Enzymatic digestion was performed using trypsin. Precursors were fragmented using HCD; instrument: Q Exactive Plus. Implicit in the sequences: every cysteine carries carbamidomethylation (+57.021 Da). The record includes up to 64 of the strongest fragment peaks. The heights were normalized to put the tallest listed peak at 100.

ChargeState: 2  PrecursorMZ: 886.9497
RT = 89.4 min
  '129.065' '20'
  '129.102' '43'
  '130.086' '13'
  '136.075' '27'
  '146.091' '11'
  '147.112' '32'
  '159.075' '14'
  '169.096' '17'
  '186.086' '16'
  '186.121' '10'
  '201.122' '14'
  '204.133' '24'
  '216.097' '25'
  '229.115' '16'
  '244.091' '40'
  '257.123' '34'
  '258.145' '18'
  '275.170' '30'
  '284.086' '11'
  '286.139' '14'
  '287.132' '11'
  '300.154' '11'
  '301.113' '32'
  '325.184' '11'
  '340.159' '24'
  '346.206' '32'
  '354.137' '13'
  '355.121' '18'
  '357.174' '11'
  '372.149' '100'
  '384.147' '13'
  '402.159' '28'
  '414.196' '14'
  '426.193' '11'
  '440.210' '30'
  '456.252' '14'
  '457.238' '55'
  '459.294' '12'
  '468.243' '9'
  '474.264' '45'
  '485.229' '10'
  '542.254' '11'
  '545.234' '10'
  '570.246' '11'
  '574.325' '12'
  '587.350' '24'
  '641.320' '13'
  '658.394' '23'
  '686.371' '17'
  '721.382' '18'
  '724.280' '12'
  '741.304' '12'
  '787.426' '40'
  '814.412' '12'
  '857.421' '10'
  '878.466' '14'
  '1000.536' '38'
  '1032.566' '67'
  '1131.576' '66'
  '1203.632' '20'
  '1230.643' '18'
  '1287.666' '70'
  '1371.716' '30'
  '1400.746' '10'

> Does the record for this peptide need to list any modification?
No modification to report.

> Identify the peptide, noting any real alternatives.
1) TGGADPAGNPTLFDAIQK, 90%

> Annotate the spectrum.
147.112 [y1], 275.170 [y2], 459.294 [y4], 574.325 [y5], 721.382 [y6], 1032.566 [y9], 1203.632 [y11], 1371.716 [y13], 686.371 [y13(2+)], 159.075 [b2], 216.097 [b3], 287.132 [b4], 402.159 [b5], 570.246 [b7], 741.304 [b9], 129.102 [y1-H2O], 130.086 [y1-NH3], 258.145 [y2-NH3], 384.147 [b5-H2O], 724.280 [b9-NH3], 542.254 [a7], 186.086 [GGA internal], 244.091 [GAD internal], 300.154 [DAI internal], 301.113 [GGAD internal], 340.159 [PAGN internal]

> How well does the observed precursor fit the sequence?
Computed m/z 886.9443, giving +6.1 ppm error.

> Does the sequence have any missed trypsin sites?
There are none.